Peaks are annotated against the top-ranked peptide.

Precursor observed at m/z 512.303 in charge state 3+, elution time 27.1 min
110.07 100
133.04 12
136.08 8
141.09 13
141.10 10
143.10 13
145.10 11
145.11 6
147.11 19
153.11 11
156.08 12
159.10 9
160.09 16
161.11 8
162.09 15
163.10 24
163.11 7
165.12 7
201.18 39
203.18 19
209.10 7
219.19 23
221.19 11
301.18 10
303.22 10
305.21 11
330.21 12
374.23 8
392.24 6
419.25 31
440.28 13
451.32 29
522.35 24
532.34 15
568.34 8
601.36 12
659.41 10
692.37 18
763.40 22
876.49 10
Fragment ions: 451.32 y1 +K(+304.21); 522.35 y2 +A; 659.41 y3 +H; 330.21 y3^2; 419.25 b1 +(+304.21)-N; 532.34 b2 +L; 692.37 b3 +C(+57.02); 763.40 b4 +A; 876.49 b5 +I; 209.10 int. HA; 110.07 immonium H; 133.04 immonium C(cam); 305.21 cleaved tag
Assignment: (+304.21)-NLC(+57.02)AIHAK(+304.21) 99%
Molecular formula: C53[13C]14H115N19[15N]2O17S
Calculated monoisotopic mass: 1533.8911 Da
Matched intensity: 46%
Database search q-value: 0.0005
Observed mass: 1533.887 Da
Residues whose order the peaks leave open: none

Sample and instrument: Organism(s): Homo sapiens. Digestion protease: trypsin. Measured on Q Exactive.